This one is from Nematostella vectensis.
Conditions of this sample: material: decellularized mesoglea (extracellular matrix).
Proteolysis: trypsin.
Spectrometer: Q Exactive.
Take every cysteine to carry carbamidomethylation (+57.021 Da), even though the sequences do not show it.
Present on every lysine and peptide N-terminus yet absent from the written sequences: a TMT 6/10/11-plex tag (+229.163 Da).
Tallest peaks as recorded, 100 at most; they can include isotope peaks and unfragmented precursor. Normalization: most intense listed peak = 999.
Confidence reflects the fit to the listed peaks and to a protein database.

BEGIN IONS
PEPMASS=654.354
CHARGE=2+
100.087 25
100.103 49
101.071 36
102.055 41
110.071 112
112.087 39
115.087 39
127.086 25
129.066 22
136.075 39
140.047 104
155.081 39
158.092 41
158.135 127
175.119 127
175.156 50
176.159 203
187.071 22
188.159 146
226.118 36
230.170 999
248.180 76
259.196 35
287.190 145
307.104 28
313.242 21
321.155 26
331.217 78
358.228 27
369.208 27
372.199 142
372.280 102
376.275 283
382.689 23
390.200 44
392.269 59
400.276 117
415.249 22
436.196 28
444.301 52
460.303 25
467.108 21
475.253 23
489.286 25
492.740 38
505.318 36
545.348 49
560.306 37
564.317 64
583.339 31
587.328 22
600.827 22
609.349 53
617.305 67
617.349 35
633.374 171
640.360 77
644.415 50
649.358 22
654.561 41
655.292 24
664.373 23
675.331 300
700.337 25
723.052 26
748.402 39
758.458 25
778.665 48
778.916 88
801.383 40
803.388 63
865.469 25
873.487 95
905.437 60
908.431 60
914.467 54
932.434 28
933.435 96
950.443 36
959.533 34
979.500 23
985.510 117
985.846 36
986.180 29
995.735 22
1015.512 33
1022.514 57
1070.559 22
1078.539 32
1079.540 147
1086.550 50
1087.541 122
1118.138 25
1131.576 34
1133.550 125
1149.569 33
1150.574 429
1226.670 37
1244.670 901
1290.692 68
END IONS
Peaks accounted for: 376.275 (y1), 505.318 (y2), 633.374 (y3), 748.402 (y4), 908.431 (y5), 287.190 (b1), 400.276 (b2), 560.306 (b3), 675.331 (b4), 803.388 (b5), 932.434 (b6), 259.196 (a1), 372.280 (a2), 101.071 (immonium Q), 102.055 (immonium E), 230.170 (tag ion)
Potential peptides:
#1 GICDQEK 0.99
Modifications: only the fixed ones
Source protein: ADAM10 endopeptidase (NEMVEDRAFT_v1g20904, A7S393)
Position in protein: 424-430
Taxon: Nematostella vectensis